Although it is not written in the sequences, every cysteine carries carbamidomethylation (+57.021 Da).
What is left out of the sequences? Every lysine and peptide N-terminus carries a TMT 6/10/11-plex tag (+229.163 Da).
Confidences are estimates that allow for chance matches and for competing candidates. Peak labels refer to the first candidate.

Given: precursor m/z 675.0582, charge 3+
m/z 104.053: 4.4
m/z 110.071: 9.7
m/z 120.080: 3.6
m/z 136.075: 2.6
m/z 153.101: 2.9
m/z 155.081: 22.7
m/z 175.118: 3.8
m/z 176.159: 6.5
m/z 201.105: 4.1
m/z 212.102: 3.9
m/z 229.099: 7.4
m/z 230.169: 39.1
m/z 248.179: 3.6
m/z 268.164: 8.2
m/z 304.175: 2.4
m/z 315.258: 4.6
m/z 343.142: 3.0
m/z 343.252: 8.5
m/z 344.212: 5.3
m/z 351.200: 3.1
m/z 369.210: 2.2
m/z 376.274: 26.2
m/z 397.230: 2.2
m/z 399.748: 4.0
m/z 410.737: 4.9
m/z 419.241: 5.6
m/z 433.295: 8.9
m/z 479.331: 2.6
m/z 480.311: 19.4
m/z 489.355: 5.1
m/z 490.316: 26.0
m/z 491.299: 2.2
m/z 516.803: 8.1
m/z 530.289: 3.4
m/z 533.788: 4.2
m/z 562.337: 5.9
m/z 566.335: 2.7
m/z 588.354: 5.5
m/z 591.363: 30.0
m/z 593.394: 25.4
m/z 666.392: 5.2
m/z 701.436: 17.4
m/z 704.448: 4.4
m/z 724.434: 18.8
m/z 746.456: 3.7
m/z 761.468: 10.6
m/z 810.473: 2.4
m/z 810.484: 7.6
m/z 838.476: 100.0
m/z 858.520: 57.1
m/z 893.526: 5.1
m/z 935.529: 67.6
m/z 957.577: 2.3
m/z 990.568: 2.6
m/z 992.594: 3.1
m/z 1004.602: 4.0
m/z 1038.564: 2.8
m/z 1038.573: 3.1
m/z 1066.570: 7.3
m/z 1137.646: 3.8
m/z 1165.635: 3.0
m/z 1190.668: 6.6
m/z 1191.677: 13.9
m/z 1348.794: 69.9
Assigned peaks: 376.274 (y(1) +K), 433.295 (y(2) +G), 490.316 (y(3) +G), 591.363 (y(4) +T), 704.448 (y(5) +L), 761.468 (y(6) +G), 858.520 (y(7) +P), 343.252 (b(1) +I), 480.311 (b(2) +H), 593.394 (b(3) +L), 724.434 (b(4) +M), 838.476 (b(5) +N), 935.529 (b(6) +P), 1066.570 (b(7) +M), 533.788 (b(7)²⁺), 1165.635 (b(8) +V), 344.212 (y(5)-NH3²⁺), 410.737 (b(5)-H2O²⁺), 315.258 (a(1)), 810.484 (a(5)), 1038.573 (a(7)), 1137.646 (a(8)), 155.081 (internal PG), 201.105 (internal PM-CO), 212.102 (internal NP), 229.099 (internal PM), 268.164 (internal PGL), 343.142 (internal MNP), 369.210 (internal PGLT), 104.053 (immonium M), 110.071 (immonium H), 230.169 (whole tag)
Sequence: IHLMNPMVPGLTGGK
P(correct): 99%
Calculated monoisotopic mass: 2022.1524 Da
Precursor error: +0.2 ppm
Backbone bonds with an ion: 14 of 14
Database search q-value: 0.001
Protein: Tyrosine--tRNA ligase (NEMVEDRAFT_v1g217910, A7SV20)
Position in protein: 213-227
Organism: Nematostella vectensis
Measured neutral mass: 2022.153 Da

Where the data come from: The origin of the sample is Nematostella vectensis. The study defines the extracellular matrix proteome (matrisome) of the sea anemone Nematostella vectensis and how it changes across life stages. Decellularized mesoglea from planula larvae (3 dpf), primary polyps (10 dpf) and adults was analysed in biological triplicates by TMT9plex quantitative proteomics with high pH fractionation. Enzyme: trypsin. MS/MS acquired on Q Exactive.